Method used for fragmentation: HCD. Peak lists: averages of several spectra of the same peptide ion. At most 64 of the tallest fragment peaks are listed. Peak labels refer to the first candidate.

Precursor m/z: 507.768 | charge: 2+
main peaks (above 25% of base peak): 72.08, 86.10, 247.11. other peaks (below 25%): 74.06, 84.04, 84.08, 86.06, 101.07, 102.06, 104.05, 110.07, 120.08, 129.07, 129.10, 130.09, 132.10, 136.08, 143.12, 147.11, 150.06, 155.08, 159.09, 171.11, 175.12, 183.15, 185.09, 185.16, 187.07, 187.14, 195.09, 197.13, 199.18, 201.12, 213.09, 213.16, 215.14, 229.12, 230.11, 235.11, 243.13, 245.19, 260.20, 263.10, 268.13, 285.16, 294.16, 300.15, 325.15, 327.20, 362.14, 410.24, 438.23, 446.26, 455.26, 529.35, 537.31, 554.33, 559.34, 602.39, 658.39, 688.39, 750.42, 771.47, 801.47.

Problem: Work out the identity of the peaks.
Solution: imm. V at 72.08, imm. Q-NH3 at 84.04, imm. L/I at 86.10, a1 at 101.07, imm. M at 104.05, GL-CO internal at 143.12, y1 at 150.06, GL internal at 171.11, DP-CO internal at 185.09, LV-CO internal at 185.16, DP internal at 213.09, LV internal at 213.16, y2 at 247.11, b3-NH3 at 268.13, b3 at 285.16, b4-NH3 at 325.15, GVGL internal at 327.20, y3 at 362.14, b5-NH3 at 438.23, b5 at 455.26, b6-NH3 at 537.31, b6 at 554.33, b8-H2O at 750.42

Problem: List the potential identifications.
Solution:
- QGVGLVVDPM: firm, 99%

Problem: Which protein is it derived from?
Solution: Iron-sulfur cluster insertion protein ErpA (erpA, P0ACC3), residues 65 to 74.